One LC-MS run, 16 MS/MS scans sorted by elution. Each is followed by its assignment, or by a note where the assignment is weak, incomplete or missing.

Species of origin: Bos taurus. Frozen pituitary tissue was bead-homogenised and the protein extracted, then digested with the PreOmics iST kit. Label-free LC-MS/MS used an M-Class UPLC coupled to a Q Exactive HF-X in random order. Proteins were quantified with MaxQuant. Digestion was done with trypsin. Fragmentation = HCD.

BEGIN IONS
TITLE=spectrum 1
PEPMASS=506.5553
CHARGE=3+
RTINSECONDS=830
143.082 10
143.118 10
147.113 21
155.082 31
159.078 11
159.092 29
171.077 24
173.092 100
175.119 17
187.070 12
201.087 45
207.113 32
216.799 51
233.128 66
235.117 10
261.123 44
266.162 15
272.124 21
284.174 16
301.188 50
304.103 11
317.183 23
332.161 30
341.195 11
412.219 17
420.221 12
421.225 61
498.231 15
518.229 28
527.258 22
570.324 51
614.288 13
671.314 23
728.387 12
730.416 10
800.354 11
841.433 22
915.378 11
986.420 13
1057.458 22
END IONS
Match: AEPYAADEGSGEGHK [99%]
Monoisotopic mass: 1516.6430 Da
Order not shown by the fragments: A1-E2, P3-Y4, G11-E12
Assigned peaks: y1+ at 147.11, a2+ at 173.09, b2+ at 201.09, y2-H2O+ at 266.16, y2+ at 284.17, int(PYA) at 332.16, y3+ at 341.20, int(PYAAD) at 518.23, y5+ at 527.26, y6+ at 614.29, y7+ at 671.31, y8+ at 800.35, y9+ at 915.38, y10+ at 986.42, y11+ at 1057.46

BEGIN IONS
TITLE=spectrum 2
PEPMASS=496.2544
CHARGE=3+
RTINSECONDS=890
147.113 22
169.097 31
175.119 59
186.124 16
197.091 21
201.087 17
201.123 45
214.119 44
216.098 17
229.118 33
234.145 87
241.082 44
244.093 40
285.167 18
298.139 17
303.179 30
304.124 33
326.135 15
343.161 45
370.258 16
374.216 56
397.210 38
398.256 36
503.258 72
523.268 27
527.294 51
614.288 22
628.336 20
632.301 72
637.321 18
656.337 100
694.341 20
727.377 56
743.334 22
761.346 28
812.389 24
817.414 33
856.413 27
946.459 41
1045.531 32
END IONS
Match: VNEVVETNRPDSK [99%]
Monoisotopic mass: 1485.7423 Da
Order not shown by the fragments: T7-D11
Assigned peaks: y1+ at 147.11, a2+ at 186.12, b2-NH3+ at 197.09, b2+ at 214.12, y2+ at 234.15, b3-NH3+ at 326.14, b3+ at 343.16, y9++ at 523.27, y11++ at 637.32, y12++ at 694.34, y7+ at 817.41, y8+ at 946.46, y9+ at 1045.53
Further peaks fit a co-eluting peptide: RQLEEAEEEAQR (3+), giving y1+ at 175.12, b2+ at 285.17, y2+ at 303.18, y3+ at 374.22, y4+ at 503.26, b4+ at 527.29, y5+ at 632.30, b5+ at 656.34, b6+ at 727.38, y6+ at 761.35, b7+ at 856.41

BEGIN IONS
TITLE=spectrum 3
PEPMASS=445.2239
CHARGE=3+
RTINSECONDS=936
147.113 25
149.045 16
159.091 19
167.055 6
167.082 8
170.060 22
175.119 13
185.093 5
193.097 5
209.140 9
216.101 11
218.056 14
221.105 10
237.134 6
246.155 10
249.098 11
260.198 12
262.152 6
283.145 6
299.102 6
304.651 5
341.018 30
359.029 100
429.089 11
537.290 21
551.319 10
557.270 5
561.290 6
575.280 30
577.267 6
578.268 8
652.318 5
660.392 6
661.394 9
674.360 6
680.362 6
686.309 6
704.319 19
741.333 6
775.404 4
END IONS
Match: EHC(+57.02)KVEYQIK [90%]
Monoisotopic mass: 1332.6496 Da
Order not shown by the fragments: E1-V5, Y7-Q8
Assigned peaks: y1+ at 147.11, b2-H2O+ at 249.10, y2+ at 260.20, y4+ at 551.32, y5+ at 680.36

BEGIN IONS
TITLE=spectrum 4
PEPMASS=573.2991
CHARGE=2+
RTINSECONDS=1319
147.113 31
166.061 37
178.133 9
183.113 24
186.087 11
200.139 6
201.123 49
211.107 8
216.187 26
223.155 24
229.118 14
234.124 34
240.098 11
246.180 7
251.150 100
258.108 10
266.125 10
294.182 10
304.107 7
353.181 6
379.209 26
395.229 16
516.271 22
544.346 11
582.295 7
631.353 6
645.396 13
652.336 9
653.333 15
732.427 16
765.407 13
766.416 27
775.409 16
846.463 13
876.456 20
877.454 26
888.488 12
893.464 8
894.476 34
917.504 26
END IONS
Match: EQLGSTGLAGGR [90%]
Monoisotopic mass: 1144.5836 Da
Order not shown by the fragments: E1-Q2, G4-S5, T6-R12
Assigned peaks: b2-H2O+ at 240.10, b2+ at 258.11, b3-H2O+ at 353.18, y7+ at 631.35, y9+ at 775.41, y10+ at 888.49
Further peaks fit a co-eluting peptide: EVANSTANLVK (2+), giving y1+ at 147.11, b2+ at 229.12, y2+ at 246.18, y5+ at 544.35, y6+ at 645.40, y7+ at 732.43, y8+ at 846.46, y9+ at 917.50

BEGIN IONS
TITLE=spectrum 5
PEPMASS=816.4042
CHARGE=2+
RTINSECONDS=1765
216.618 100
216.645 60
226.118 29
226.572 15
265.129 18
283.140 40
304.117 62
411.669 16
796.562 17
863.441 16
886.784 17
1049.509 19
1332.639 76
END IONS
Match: GNKPWGESGGSVESLK [60%]
Assigned peaks: b3-NH3+ at 283.14, y9+ at 863.44, y11+ at 1049.51, y13+ at 1332.64

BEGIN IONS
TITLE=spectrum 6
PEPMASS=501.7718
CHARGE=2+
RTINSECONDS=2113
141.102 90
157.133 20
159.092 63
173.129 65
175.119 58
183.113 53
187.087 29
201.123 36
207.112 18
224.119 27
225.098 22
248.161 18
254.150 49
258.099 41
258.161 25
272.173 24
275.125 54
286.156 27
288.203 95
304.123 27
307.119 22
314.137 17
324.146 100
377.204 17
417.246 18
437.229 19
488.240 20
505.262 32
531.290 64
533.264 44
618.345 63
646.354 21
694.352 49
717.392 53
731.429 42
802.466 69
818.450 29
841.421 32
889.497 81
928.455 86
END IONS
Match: VWALGGSANK [90%]
Monoisotopic mass: 1001.5294 Da
Order not shown by the fragments: V1-W2, G5-K10
Assigned peaks: imm(W) at 159.09, a2+ at 258.16, b2+ at 286.16, y6+ at 533.26, y7+ at 646.35, y8+ at 717.39
Further peaks fit a co-eluting peptide: IWHHSFYNELR (3+), giving y1+ at 175.12, y2+ at 288.20, y3+ at 417.25, b3+ at 437.23, y4+ at 531.29, y5+ at 694.35, y6+ at 841.42, y7+ at 928.46

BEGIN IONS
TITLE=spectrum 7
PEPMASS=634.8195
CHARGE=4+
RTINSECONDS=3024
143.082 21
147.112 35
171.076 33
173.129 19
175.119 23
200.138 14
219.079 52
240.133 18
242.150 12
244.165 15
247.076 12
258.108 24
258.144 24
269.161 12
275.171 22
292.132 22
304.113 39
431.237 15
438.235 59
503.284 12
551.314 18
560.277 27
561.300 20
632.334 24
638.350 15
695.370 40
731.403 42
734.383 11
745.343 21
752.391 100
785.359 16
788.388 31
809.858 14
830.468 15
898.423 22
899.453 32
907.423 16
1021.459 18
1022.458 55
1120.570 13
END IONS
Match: AASGKDTMGDLPRDPGHVVEQLSR [90%]
Monoisotopic mass: 2535.2500 Da
Order not shown by the fragments: S3-D14, P15-G16, Q21-S23
Assigned peaks: b2+ at 143.08, y1+ at 175.12, y4+ at 503.28, y10++ at 561.30, y5+ at 632.33, y6+ at 731.40, b16++ at 785.36, y7+ at 830.47

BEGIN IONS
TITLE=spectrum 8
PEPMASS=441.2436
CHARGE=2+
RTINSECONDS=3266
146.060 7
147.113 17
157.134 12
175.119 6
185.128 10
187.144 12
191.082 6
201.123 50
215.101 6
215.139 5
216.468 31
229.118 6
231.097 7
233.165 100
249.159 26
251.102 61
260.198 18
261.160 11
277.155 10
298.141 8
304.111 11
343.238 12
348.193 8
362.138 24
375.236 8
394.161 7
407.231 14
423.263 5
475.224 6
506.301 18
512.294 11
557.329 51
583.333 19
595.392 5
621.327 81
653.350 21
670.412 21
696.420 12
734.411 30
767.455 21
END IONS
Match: FLDVM(+15.99)LK [99%]
Monoisotopic mass: 880.4728 Da
Order not shown by the fragments: none
Assigned peaks: y1+ at 147.11, a2+ at 233.17, y2+ at 260.20, b2+ at 261.16, a3+ at 348.19, int(DVM(+15.99)) at 362.14, y3+ at 407.23, int(LDVM(+15.99)) at 475.22, y4+ at 506.30, y5-CH4SO+ at 557.33, y5+ at 621.33, y6-CH4SO+ at 670.41, y6+ at 734.41
Further peaks fit a co-eluting peptide: DYYLALAHTVR (3+), giving y1+ at 175.12, y3+ at 375.24, y4+ at 512.29, y5+ at 583.33, y6+ at 696.42, y7+ at 767.46

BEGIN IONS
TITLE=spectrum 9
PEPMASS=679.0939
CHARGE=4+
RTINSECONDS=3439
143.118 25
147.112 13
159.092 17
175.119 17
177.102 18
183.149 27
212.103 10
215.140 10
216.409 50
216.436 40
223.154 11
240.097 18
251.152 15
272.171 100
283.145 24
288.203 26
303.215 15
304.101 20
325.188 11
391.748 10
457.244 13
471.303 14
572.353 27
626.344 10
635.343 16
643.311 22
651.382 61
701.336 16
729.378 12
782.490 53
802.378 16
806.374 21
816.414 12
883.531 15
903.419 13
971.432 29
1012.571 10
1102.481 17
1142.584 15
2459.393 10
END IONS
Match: SGISHSVTSDMQTIEQETPITAKPR [90%]
Monoisotopic mass: 2712.3389 Da
Order not shown by the fragments: S1-D10, Q12-I14, E15-Q16, P19-I20, A22-K23
Assigned peaks: y1+ at 175.12, y2+ at 272.17, y7++ at 391.75, y4+ at 471.30, y5+ at 572.35, y11-H2O++ at 626.34, y11++ at 635.34, y7+ at 782.49, y8+ at 883.53, b10+ at 971.43, y9+ at 1012.57, b11+ at 1102.48

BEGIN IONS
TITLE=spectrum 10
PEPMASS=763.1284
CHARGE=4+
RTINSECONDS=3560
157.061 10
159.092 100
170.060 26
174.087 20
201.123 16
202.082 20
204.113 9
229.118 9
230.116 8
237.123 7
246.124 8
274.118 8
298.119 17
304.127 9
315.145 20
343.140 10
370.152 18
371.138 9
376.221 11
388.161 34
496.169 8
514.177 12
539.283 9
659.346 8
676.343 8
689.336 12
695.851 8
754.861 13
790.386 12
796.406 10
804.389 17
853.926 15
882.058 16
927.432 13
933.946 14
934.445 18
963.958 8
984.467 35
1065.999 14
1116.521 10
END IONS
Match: AQGAAQGAIQGAVVDTQDTEQTLHQVQER [60%]
Assigned peaks: y5+ at 659.35, y11-NH3++ at 676.34, y6+ at 796.41, y16++ at 963.96

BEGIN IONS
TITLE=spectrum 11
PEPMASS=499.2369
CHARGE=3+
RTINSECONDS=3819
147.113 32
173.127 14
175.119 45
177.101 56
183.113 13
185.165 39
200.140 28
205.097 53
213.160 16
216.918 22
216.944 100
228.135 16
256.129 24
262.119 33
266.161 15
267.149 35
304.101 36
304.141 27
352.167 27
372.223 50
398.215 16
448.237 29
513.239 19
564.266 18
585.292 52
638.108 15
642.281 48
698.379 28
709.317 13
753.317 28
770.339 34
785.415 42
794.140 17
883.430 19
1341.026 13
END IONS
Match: FGFFNLQEDNHK [99%]
Monoisotopic mass: 1494.6892 Da
Order not shown by the fragments: F1-G2, F4-N5, N10-H11
Assigned peaks: y1+ at 147.11, a2+ at 177.10, b2+ at 205.10, y2-H2O+ at 266.16, y2-NH3+ at 267.15, b3+ at 352.17, y3+ at 398.22, y4+ at 513.24, y9-NH3++ at 564.27, y5+ at 642.28, y6-NH3+ at 753.32, y6+ at 770.34, y7+ at 883.43

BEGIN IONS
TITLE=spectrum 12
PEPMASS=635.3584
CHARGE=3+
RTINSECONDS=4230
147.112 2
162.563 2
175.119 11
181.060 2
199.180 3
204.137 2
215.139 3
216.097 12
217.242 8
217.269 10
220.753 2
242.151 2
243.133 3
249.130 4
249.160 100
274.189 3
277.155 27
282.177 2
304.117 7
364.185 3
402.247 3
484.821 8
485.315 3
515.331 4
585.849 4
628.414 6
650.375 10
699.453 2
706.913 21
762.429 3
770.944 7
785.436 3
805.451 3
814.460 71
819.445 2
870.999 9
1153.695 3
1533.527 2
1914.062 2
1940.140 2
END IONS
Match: YLSQIESDRLALLQVR [99%]
Monoisotopic mass: 1903.0527 Da
Order not shown by the fragments: S7-D8, R9-L10
Assigned peaks: y1+ at 175.12, int(IE-CO) at 215.14, int(SQ) at 216.10, int(QI) at 242.15, int(IE) at 243.13, a2+ at 249.16, y2+ at 274.19, b2+ at 277.16, b3+ at 364.19, y3+ at 402.25, y8++ at 484.82, y4+ at 515.33, y10++ at 585.85, y5+ at 628.41, y11++ at 650.38, y6+ at 699.45, y12++ at 706.91, y13-NH3++ at 762.43, y13++ at 770.94, y14-H2O++ at 805.45, y14++ at 814.46, y15++ at 871.00

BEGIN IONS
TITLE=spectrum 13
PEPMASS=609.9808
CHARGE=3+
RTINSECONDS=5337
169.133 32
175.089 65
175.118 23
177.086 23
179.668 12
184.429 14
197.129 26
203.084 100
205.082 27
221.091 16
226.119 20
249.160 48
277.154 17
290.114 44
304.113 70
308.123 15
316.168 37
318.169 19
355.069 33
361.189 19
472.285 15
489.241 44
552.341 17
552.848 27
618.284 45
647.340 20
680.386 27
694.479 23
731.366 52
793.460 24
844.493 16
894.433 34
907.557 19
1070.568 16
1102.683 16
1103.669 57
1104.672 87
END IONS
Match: LWTGYSLLYLEGQER [90%]
Monoisotopic mass: 1826.9203 Da
Order not shown by the fragments: L1-L8, G12-E14
Assigned peaks: y1+ at 175.12, y4+ at 489.24, y5+ at 618.28, y6+ at 731.37, y7+ at 894.43

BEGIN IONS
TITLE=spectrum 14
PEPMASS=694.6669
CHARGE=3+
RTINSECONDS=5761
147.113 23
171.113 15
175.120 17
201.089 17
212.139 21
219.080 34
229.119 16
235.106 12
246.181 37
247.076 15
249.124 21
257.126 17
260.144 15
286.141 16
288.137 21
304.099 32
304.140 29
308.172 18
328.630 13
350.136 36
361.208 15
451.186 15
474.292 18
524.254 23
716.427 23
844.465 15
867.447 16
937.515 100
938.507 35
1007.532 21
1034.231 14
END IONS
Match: DMMQQQLAEYQELLDVK [99%]
Monoisotopic mass: 2080.9809 Da
Order not shown by the fragments: D1-M2, M3-E9, E12-L13
Assigned peaks: y1+ at 147.11, a2+ at 219.08, y2+ at 246.18, b2+ at 247.08, y3+ at 361.21, y4+ at 474.29, y6+ at 716.43, y7+ at 844.47, y8+ at 1007.53

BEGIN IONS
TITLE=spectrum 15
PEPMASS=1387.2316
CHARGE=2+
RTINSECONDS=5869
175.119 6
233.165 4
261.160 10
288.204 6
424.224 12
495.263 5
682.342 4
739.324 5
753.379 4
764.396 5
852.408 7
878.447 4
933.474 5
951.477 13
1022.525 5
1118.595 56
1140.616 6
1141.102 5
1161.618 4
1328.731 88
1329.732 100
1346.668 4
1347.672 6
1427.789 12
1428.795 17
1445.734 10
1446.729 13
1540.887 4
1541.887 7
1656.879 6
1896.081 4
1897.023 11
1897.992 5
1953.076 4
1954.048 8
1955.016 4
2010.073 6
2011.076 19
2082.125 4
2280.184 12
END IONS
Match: LFYAPTAGGPEELVPIPGNTNYAILR [90%]
Monoisotopic mass: 2772.4487 Da
Order not shown by the fragments: L1-F2, P5-A7, P10-E12, P15-I16, P17-I24
Assigned peaks: y1+ at 175.12, a2+ at 233.17, b2+ at 261.16, y2+ at 288.20, b3+ at 424.22, b4+ at 495.26, b7+ at 764.40, b9+ at 878.45, y10+ at 1118.60, y12+ at 1328.73, y12+ isotope at 1329.73, b13+ at 1346.67, b13+ isotope at 1347.67, y13+ at 1427.79, y13+ isotope at 1428.80, b14+ at 1445.73, b14+ isotope at 1446.73, y14+ at 1540.89, y14+ isotope at 1541.89, y19+ at 2010.07

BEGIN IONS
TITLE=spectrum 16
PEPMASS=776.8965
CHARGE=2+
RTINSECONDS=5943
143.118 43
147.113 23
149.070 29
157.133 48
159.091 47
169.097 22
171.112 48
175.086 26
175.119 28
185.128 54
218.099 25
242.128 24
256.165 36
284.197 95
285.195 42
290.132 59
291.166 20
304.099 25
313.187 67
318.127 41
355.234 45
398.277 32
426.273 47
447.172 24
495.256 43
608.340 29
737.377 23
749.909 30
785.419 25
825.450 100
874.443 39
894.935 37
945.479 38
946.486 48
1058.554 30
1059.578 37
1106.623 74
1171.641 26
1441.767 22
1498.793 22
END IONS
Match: WMEPAIPIFSFSK [90%]
Monoisotopic mass: 1551.7796 Da
Order not shown by the fragments: W1-M2, P4-I6, P7-S12
Assigned peaks: y1+ at 147.11, imm(W) at 159.09, a2+ at 290.13, b2+ at 318.13, b3+ at 447.17, int(IFSF) at 495.26, y7+ at 825.45, y10+ at 1106.62